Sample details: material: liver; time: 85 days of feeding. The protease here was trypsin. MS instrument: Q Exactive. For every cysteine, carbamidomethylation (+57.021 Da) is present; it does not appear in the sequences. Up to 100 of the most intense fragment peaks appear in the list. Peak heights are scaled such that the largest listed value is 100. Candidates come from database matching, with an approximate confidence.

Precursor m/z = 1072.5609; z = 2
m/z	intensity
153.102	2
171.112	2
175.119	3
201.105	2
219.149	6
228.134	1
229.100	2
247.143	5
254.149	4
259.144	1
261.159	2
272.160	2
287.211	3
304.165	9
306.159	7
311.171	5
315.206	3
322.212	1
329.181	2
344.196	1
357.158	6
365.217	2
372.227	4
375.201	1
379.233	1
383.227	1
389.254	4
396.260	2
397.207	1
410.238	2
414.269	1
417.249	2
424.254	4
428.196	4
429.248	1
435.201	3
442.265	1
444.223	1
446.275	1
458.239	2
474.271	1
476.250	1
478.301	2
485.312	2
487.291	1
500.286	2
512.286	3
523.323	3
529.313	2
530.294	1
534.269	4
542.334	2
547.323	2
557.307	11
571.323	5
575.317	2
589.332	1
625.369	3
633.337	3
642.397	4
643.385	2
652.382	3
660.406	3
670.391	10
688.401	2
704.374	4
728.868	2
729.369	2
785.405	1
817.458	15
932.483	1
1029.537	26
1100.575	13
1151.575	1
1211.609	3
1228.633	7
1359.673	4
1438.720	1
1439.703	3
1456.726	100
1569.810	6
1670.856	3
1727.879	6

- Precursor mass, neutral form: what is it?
  The m/z less the proton mass (1.00728), all multiplied by 2, is 2143.107 Da.

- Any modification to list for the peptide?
  No modification to report.

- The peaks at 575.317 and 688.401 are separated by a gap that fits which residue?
  The two peaks differ by 113.084; this matches leucine or isoleucine (L/I), residue mass 113.084.

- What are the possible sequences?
  FVGLGTLPMQAPDLAVVEMR [0.99]

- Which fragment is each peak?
  171.112: GL internal, 175.119: y1, 201.105: PM-CO internal, 219.149: a2, 228.134: GLG internal, 229.100: PM internal, 247.143: b2, 254.149: LGT-H2O internal, 272.160: LGT internal, 304.165: b3, 306.159: y2, 329.181: GLGT internal, 357.158: PMQ internal, 389.254: a4, 397.207: APDL internal, 417.249: b4, 428.196: PMQA internal, 435.201: y3, 446.275: a5, 474.271: b5, 534.269: y4, 547.323: a6, 557.307: b6-H2O, 575.317: b6, 633.337: y5, 660.406: a7, 670.391: b7-H2O, 688.401: b7, 704.374: y6, 728.868: y13(2+), 729.369: y13(2+) 13C, 785.405: y14(2+), 817.458: y7, 932.483: y8, 1029.537: y9, 1100.575: y10, 1211.609: y11-NH3, 1228.633: y11, 1359.673: y12, 1438.720: y13-H2O, 1439.703: y13-NH3, 1456.726: y13, 1569.810: y14, 1670.856: y15, 1727.879: y16

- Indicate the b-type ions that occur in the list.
  b2, b3, b4, b5, b6 and b7.

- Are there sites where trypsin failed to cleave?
  Zero missed sites.